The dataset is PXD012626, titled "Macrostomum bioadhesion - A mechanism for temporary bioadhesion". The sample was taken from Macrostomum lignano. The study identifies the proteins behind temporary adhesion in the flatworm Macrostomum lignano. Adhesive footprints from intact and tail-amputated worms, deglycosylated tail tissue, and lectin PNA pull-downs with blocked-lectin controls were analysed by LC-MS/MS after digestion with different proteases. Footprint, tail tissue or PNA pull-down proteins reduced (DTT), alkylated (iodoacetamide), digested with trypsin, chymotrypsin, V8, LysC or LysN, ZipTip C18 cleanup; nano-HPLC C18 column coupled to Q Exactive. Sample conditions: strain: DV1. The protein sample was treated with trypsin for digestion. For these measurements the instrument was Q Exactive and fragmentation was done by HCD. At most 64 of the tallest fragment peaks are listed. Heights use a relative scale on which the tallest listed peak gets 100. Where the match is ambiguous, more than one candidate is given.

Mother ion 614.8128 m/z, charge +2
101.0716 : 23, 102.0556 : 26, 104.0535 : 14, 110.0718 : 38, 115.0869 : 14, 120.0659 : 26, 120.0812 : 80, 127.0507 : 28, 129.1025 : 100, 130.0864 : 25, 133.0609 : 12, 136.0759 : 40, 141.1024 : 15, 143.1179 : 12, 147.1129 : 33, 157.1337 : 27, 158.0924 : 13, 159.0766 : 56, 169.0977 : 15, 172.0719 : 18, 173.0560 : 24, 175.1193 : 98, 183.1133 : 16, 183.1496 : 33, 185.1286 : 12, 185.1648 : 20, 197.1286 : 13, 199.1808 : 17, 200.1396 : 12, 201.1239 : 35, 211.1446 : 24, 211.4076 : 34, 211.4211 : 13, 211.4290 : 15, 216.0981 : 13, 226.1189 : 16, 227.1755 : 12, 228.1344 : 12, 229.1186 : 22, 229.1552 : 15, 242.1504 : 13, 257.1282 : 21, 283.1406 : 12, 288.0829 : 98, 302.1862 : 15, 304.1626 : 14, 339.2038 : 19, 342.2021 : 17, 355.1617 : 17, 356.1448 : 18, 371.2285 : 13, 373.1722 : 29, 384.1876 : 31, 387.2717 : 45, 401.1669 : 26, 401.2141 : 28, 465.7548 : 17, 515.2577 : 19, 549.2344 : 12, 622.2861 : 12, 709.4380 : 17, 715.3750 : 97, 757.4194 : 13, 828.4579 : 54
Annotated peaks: 175.12 y_1, 304.16 y_2, 401.21 y_3, 515.26 y_4, 715.38 y_6, 828.46 y_7, 173.06 b_2, 288.08 b_3, 401.17 b_4, 158.09 y_1-NH3, 384.19 y_3-NH3, 373.17 a_4, 342.20 internal DLL, 102.06 E immonium
Assignment: GDDLLVTNPER
How sure: confident, 99%
Formula: C51H85N15O20; Mass error: +1.2 ppm; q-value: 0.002; Observed mass: 1227.611 Da; Stretches of unproven order: G1-D2, V6-T7